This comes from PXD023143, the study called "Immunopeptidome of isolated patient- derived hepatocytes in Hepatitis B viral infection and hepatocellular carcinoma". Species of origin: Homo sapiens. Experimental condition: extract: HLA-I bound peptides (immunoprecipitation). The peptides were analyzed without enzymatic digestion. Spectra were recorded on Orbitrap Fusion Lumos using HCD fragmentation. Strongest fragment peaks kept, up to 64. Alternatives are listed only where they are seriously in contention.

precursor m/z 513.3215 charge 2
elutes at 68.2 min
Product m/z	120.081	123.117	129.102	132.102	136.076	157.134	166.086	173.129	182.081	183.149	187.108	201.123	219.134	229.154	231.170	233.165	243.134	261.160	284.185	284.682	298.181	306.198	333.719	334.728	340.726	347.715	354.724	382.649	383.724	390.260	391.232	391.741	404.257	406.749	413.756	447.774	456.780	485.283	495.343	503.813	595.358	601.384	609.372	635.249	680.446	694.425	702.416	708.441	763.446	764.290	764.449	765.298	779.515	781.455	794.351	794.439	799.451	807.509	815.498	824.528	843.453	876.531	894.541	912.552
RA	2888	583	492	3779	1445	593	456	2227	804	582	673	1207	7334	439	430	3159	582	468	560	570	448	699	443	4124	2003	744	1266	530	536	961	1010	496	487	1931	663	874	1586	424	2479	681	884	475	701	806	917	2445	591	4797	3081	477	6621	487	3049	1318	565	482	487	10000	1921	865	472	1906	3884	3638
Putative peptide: LPLREVVSI (99%)
PTMs: none
Elemental formula: C47H84N12O13
Theoretical neutral mass: 1024.6281 Da
Share of listed intensity explained: 51%
Bonds covered: 7 of 8
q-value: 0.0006
Taxon: Homo sapiens
Measured neutral mass: 1024.628 Da
Residues the ladder does not order: R4-E5
Peak identities: 132.102 is y1; 183.149 is a2; 187.108 is VS internal; 201.123 is y2-H2O; 219.134 is y2; 354.724 is b6^2; 404.257 is b7^2; 447.774 is b8^2; 456.780 is y8^2; 595.358 is PLREV internal; 609.372 is b5; 680.446 is a6; 694.425 is PLREVV internal; 702.416 is y6; 708.441 is b6; 779.515 is a7; 807.509 is b7; 815.498 is y7; 876.531 is b8-H2O; 894.541 is b8; 912.552 is y8